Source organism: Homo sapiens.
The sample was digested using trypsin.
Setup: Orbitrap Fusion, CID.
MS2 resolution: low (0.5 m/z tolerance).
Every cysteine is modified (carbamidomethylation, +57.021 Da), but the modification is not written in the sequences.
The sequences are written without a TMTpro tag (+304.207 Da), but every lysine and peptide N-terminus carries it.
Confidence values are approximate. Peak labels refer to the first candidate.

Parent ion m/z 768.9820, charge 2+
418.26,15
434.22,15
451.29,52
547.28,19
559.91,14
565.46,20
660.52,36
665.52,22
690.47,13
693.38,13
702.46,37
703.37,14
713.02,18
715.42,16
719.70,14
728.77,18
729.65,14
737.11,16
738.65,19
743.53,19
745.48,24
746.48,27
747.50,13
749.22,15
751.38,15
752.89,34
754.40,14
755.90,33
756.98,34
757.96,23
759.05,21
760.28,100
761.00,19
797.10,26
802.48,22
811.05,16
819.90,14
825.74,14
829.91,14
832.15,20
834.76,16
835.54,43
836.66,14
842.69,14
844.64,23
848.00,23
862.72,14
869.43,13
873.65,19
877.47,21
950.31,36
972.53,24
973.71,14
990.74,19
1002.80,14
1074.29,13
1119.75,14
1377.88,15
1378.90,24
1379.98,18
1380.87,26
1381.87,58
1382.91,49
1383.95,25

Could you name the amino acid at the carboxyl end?
Lysine (K).

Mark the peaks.
760.28 = precursor-H2O++, 451.29 = y1, 660.52 = b3, 972.53 = b6, 844.64 = b5, 877.47 = y5, 565.46 = y2, 990.74 = y6, 547.28 = b2, 418.26 = b1, 434.22 = y1-NH3, 973.71 = b6 iso1, 1119.75 = y7, 693.38 = y3

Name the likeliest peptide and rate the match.
LELLAQNK
ID confidence: fairly high